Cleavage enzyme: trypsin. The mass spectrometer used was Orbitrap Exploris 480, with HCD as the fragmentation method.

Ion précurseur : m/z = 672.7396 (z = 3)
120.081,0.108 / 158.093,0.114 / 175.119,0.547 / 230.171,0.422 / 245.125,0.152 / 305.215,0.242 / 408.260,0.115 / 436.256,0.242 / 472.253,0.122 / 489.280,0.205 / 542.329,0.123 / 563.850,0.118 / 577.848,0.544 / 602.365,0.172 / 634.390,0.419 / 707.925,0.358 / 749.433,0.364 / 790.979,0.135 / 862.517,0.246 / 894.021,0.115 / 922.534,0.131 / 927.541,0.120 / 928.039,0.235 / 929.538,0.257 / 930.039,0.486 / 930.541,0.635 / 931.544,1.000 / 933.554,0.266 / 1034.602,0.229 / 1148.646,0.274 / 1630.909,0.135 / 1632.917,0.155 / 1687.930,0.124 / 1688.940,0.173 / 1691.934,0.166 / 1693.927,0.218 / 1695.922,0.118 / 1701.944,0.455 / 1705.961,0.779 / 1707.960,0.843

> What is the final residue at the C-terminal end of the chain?
That is arginine (R).

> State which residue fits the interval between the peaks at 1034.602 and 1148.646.
The match is asparagine (N): gap 114.044, residue mass 114.043.

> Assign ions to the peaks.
[(175.119, "y(1)"), (577.848, "b(5)^2+"), (634.390, "b(6)^2+"), (749.433, "y(6)"), (707.925, "b(7)^2+"), (1148.646, "y(10)"), (933.554, "y(8)"), (862.517, "y(7)"), (436.256, "b(1)"), (305.215, "whole tag"), (1034.602, "y(9)"), (489.280, "y(4)"), (602.365, "y(5)"), (245.125, "y(2)-NH3"), (790.979, "y(11)^2+"), (542.329, "b(4)^2+"), (472.253, "y(4)-NH3"), (408.260, "a(1)"), (158.093, "y(1)-NH3"), (120.081, "Imm-F")]

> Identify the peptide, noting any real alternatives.
(tmtpro)-MK(tmtpro)NTAIFINISR
Reliability: near certain, 99%

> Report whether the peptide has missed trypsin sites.
1, located after K2.

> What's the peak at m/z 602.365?
Peak m/z 602.365 -> y(5): the last 5 residues (INISR), charge 1+.